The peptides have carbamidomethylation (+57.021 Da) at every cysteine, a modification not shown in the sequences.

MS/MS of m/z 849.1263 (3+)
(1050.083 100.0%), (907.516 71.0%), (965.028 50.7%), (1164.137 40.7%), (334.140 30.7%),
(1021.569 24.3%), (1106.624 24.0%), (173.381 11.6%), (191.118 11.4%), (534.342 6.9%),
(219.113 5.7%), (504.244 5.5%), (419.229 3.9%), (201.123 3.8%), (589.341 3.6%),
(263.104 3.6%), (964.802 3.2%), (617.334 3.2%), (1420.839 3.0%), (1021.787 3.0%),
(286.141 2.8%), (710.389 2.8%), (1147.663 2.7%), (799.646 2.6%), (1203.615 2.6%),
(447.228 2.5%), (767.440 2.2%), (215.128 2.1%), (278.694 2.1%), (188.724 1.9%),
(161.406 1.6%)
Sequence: AFDLGIDPALIASRDEIVDFVIR (prob. 90%)
PTMs: none
Chemical formula: C116H185N29O35
Calculated mass: 2544.3588 Da
Matched intensity: 89%
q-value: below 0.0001
Protein's organism: Ferrimicrobium acidiphilum
Precursor neutral mass: 2544.357 Da
Order not fixed by the main ion series: A1-F2, P8-I11, A12-D19, F20-R23
Assigned peaks: 1050.083 = y19(2+); 907.516 = y16(2+); 965.028 = y17(2+); 1164.137 = y21(2+); 334.140 = b3; 1021.569 = y18(2+); 1106.624 = y20(2+); 191.118 = a2; 534.342 = y4; 219.113 = b2; 504.244 = b5; 419.229 = a4; 263.104 = internal FD; 617.334 = b6; 286.141 = internal DLG; 710.389 = y12(2+); 447.228 = b4

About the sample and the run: Derived from Ferrimicrobium acidiphilum DSM 19497. Digestion was done with trypsin. Run on Orbitrap Fusion, fragmented with HCD.